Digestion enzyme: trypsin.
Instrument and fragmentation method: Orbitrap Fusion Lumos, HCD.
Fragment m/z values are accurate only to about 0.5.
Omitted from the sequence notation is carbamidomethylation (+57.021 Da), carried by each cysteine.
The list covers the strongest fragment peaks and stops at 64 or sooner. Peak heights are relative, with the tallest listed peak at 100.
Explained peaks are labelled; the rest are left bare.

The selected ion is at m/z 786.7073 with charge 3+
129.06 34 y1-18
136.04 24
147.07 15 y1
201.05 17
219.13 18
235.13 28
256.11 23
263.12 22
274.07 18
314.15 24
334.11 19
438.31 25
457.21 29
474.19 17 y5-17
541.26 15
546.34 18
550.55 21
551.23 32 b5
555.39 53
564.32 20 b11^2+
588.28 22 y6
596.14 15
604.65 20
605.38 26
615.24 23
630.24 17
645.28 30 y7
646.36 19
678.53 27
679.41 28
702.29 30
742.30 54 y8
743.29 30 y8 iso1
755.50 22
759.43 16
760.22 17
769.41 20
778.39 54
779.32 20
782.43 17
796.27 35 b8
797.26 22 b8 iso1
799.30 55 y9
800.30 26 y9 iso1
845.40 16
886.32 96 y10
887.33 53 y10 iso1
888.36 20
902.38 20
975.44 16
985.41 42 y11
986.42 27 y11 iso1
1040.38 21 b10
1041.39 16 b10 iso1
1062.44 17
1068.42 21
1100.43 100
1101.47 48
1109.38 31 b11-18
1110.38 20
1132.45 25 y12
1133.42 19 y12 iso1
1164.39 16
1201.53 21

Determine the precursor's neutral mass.
2357.100 Da. Working: subtract the proton mass 1.00728 from the m/z, then multiply by 3.

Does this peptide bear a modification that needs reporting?
Yes. Modification entry: oxidation on M13.

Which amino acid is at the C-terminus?
Lysine, K.

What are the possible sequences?
EGQHVTGSPFSVM[Oxidation]VSGPGPADASK
P(correct): 0.99

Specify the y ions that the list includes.
y1, y6, y7, y8, y9, y10, y11 and y12.